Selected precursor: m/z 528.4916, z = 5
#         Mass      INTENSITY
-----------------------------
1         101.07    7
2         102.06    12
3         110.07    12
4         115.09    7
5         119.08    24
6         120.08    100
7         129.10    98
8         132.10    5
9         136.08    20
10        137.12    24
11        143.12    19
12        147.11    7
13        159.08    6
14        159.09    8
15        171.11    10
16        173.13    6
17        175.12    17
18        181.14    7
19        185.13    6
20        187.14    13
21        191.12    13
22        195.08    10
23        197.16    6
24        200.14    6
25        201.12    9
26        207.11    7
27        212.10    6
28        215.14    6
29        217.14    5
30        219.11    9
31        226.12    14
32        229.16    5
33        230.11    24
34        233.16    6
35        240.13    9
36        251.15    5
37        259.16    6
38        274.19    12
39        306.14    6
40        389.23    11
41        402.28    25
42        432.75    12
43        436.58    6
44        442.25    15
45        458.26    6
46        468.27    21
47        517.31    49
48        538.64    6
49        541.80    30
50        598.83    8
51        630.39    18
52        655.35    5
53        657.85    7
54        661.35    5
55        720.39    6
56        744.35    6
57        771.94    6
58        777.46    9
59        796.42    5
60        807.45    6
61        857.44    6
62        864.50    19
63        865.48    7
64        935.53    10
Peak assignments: 175.12 y1 +R, 274.19 y2 +V, 402.28 y3 +K, 517.31 y4 +D, 259.16 y4 2+, 630.39 y5 +I, 777.46 y6 +F, 389.23 y6 2+, 864.50 y7 +S, 432.75 y7 2+, 935.53 y8 +A, 468.27 y8 2+, 541.80 y9 2+ +F, 442.25 y11 3+ +NK, 720.39 y12 2+ +N[Deamidated], 230.11 b2 +TQ, 744.35 b6, 857.44 b7 +I, 657.85 b11 2+, 212.10 b2-H2O, 159.08 AS internal, 187.14 TL-CO internal, 191.12 FA-CO internal, 215.14 TL internal, 219.11 FA internal, 306.14 FAS internal, 458.26 KTLN[Deamidated] internal, 101.07 imm. Q, 102.06 imm. E, 120.08 imm. F
Candidates:
  TQEKEQIKTLN[Deamidated]NKFASFIDKVR, probability 0.70
  TQEKEQIKTLNN[Deamidated]KFASFIDKVR, probability 0.30
Source protein: Keratin, type II cytoskeletal 8 (KRT8, P05787); Protein positions: 89-110; Taxon: Homo sapiens; Precursor neutral mass: 2637.422 Da

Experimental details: Sampled organism(s): Homo sapiens. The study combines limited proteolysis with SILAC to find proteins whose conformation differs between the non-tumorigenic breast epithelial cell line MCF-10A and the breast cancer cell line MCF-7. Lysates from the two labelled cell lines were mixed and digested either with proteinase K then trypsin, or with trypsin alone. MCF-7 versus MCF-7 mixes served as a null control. Conditions of this sample: strain: MCF-7; material: cell lysate; method: SILAC, Q Exactive; silac pair: MCF-7 vs MCF-7 control. Peptides were generated by digestion with trypsin. Fragmentation: HCD.